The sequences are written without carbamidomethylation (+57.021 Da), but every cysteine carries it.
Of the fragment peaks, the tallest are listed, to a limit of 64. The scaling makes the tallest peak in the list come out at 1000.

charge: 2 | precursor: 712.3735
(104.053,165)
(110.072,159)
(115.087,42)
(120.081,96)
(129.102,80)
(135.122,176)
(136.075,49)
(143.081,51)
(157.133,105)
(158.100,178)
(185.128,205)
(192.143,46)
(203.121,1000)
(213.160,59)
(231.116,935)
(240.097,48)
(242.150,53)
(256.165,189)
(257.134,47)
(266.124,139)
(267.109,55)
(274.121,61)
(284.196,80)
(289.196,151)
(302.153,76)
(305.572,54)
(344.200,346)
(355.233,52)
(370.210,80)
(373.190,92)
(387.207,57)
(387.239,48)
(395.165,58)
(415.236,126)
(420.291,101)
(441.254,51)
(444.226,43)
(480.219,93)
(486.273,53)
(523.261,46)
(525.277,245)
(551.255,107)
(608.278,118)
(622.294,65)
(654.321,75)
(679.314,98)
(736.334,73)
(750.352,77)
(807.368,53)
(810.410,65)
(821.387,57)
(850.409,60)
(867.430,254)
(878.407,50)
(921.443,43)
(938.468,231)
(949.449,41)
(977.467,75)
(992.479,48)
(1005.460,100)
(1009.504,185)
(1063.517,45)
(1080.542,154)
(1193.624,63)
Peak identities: 525.28 (y4) | 654.32 (y5 +E) | 810.41 (y7 +GV) | 867.43 (y8 +G) | 938.47 (y9 +A) | 1009.50 (y10 +A) | 1080.54 (y11 +A) | 1193.62 (y12 +L) | 231.12 (b2 +MV) | 344.20 (b3 +L) | 415.24 (b4 +A) | 486.27 (b5 +A) | 242.15 (y2-H2O) | 370.21 (y3-H2O) | 850.41 (y8-NH3) | 921.44 (y9-NH3) | 992.48 (y10-NH3) | 1063.52 (y11-NH3) | 203.12 (a2) | 387.24 (a4) | 115.09 (AA-CO internal) | 143.08 (AA internal) | 157.13 (LA-CO internal) | 185.13 (LA internal) | 213.16 (VL internal) | 256.17 (LAA internal) | 266.12 (HQ internal) | 267.11 (EH internal) | 284.20 (VLA internal) | 355.23 (VLAA internal) | 395.17 (EHQ internal) | 104.05 (imm M) | 110.07 (imm H)
ID: MVLAAAGGVEHQQL (near certain, 99%)
Elemental formula: C61H102N18O19S | Calculated monoisotopic mass: 1422.7289 Da | Error: +2.5 ppm | Share of listed intensity explained: 69% | Cleavages seen: 8 of 13 | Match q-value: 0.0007 | Protein match: Cytochrome b-c1 complex subunit 1, mitochondrial (Uqcrc1, Q9CZ13) | Organism: Mus musculus

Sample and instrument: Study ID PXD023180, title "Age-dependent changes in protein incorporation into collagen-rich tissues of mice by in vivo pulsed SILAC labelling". Sample origin: Mus musculus. Male mice were fed a heavy-lysine SILAC diet for 3-week pulses at different ages (weaning to 7 weeks, with or without a 3-week light chase; 12–15 weeks; 42–45 weeks). The study measured new protein incorporation into cartilage, bone, skin and plasma to follow proteome turnover during skeletal growth and ageing. Recorded for this sample: treatment: pulsed SILAC heavy lysine diet. Digested with trypsin. Fragmentation method: HCD.